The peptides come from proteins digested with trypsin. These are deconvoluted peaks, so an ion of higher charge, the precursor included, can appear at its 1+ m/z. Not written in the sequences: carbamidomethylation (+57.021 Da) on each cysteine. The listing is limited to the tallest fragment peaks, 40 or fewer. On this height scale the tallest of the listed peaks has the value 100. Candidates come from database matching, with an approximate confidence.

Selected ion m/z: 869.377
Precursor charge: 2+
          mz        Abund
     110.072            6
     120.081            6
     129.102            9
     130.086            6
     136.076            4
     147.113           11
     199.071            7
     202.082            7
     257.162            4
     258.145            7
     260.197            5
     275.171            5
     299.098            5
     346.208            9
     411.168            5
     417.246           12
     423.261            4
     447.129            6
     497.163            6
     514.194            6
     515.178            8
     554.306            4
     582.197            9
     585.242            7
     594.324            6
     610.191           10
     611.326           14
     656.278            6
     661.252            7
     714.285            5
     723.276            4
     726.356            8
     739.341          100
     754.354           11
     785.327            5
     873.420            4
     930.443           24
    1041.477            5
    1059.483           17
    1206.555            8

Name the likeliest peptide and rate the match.
1) ESSNNFEGFN(+0.98)GHAAQK - 99%

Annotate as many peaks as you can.
Imm-H = 110.07, Imm-F = 120.08, y1-H2O = 129.10, y1-NH3 = 130.09, y1 = 147.11, b2-H2O = 199.07, int. SN = 202.08, y2-H2O = 257.16, y2-NH3 = 258.15, y2 = 275.17, y3 = 346.21, y4 = 417.25, b5-H2O = 514.19, b5-NH3 = 515.18, y5 = 554.31, y6 = 611.33, b12(2+) = 661.25, y7 = 726.36, y8 = 873.42, y9 = 930.44, y10-H2O = 1041.48, y10 = 1059.48, y11 = 1206.56

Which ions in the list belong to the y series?
y1, y2, y3, y4, y5, y6, y7, y8, y9, y10 and y11.